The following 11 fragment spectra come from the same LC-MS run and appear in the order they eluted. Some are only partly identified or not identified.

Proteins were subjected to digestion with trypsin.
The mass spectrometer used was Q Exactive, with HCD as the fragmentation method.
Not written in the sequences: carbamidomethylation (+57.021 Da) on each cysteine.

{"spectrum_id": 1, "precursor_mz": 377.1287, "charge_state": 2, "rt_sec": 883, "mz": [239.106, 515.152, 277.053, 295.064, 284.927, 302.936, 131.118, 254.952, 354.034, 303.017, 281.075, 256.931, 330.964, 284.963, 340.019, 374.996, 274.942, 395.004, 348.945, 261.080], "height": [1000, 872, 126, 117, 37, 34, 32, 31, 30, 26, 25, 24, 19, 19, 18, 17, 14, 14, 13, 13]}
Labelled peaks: none made
First choice: no peptide assigned

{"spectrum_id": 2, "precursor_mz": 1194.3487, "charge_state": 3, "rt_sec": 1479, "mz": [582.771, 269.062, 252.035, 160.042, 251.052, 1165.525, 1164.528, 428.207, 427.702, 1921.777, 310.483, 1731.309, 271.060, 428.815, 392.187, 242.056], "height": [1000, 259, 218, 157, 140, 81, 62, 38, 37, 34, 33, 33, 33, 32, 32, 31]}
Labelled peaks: none made
First choice: unknown

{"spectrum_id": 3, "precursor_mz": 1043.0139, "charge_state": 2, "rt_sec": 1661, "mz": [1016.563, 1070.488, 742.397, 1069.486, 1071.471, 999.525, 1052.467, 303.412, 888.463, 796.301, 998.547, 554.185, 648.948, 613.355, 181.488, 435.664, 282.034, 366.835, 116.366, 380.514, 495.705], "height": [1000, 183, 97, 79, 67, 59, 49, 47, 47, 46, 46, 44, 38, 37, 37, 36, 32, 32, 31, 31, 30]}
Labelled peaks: none made
First choice: not identified

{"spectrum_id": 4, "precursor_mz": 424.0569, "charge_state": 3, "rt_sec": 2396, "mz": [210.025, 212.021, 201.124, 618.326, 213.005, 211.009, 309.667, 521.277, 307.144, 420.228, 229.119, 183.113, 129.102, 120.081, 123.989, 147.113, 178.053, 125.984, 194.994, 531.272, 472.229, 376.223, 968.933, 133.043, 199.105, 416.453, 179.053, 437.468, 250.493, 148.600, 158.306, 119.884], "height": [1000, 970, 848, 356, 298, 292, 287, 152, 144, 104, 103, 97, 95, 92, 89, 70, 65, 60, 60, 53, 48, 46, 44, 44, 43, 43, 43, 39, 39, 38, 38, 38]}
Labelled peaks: none made
First choice: no confident match

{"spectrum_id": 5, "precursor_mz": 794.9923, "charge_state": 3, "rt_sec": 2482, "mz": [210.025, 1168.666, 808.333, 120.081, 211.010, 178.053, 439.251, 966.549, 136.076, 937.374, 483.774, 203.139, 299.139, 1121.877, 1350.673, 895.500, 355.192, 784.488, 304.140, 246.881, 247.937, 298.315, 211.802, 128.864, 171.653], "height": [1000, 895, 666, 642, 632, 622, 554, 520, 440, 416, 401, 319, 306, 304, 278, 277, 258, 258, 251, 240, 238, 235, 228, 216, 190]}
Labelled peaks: none made
First choice: unidentified

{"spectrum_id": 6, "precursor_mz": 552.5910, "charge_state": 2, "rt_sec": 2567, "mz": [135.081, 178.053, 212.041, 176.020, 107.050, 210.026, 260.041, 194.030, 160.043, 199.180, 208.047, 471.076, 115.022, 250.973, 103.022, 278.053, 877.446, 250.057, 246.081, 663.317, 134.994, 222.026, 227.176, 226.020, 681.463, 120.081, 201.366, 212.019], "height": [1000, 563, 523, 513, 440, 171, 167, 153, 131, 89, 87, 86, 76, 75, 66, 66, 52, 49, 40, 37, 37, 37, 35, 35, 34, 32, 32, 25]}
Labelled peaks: none made
First choice: unassigned

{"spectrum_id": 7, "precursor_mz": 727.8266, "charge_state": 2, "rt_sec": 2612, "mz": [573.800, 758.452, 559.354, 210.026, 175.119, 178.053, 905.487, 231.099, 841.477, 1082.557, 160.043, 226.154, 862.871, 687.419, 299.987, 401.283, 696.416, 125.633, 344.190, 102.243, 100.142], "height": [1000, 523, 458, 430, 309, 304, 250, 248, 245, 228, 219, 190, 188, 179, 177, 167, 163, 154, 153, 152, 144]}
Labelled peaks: none made
First choice: none found

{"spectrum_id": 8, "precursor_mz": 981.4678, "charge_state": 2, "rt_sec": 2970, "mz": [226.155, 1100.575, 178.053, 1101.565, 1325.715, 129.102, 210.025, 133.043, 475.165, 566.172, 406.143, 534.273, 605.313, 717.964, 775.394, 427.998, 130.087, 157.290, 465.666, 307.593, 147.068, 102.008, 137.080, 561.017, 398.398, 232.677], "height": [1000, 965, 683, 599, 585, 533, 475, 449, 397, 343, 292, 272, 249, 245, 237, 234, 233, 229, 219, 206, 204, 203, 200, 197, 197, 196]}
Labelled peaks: none made
First choice: unknown

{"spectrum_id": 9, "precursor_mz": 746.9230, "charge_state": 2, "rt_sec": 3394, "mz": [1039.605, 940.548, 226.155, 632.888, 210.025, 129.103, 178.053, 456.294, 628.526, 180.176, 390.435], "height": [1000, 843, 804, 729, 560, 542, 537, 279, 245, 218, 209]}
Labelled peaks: 1039.605 = y9, 940.548 = y8, 226.155 = internal-PK, 632.888 = y11++, 456.294 = y4
First choice: [Acetyl]-ADPKVEEILAPLR
Reliability: probable
Intensity explained: 61%

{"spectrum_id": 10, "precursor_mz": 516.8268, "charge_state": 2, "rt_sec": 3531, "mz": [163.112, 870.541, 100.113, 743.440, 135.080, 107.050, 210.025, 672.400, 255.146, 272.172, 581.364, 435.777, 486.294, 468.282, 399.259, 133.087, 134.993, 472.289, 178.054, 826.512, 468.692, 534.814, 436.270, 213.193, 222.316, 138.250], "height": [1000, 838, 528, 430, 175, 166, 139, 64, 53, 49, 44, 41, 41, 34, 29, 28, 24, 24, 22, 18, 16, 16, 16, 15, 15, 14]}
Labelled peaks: none made
First choice: no confident match

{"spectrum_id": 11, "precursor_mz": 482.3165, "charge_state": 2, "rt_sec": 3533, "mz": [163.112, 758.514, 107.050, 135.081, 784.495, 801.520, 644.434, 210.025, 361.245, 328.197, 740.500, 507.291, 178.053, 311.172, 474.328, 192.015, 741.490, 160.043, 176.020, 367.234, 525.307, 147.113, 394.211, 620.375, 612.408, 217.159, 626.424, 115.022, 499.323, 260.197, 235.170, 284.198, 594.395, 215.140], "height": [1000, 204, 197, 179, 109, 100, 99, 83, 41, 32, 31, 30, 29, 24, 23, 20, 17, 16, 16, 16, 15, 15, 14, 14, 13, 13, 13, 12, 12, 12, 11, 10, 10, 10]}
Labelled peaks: 361.245 = y3, 474.328 = y4, 147.113 = y1, 260.197 = y2, 215.140 = b2
First choice: TLKFLTLK
Reliability: likely